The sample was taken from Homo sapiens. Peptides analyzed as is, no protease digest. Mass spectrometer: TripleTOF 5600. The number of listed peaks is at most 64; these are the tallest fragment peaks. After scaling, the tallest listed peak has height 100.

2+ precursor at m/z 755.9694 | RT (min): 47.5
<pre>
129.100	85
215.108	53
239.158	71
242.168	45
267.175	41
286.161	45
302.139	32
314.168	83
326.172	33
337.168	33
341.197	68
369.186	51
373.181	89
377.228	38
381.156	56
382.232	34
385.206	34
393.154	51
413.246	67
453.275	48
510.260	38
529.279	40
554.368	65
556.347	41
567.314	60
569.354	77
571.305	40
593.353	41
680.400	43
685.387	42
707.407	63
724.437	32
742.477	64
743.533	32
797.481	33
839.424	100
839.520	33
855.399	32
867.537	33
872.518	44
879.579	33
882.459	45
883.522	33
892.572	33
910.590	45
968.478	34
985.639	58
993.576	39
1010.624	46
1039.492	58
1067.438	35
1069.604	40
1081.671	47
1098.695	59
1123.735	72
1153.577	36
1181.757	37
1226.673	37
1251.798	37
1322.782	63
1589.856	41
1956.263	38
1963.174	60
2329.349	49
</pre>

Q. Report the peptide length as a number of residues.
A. 15 amino acid residues.

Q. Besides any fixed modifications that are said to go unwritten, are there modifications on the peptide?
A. Modifications to report: none.

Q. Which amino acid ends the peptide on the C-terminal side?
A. It is glycine (G).

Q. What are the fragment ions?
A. 742.48 (y7); 985.64 (y10 +SGV); 1098.70 (y11 +L); 215.11 (b2 +VD); 314.17 (b3 +V); 413.25 (b4 +V); 1010.62 (b10); 1123.74 (b11 +L); 1251.80 (b12 +Q); 1322.78 (b13 +A); 1081.67 (y11-NH3); 993.58 (b10-NH3)

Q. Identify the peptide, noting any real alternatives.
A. VDVVLSGVKLLQALG
Estimated confidence: firm

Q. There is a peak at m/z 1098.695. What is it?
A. The signal at m/z 1098.695 is annotated y11: the last 11 residues (LSGVKLLQALG), charge 1+.

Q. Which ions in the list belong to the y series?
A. y7, y10 and y11.

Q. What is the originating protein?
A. ADP-dependent glucokinase (ADPGK, Q9BRR6), residues 83 to 97.

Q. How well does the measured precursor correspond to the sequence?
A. m/z (calc) = 755.9638; error = +7.4 ppm.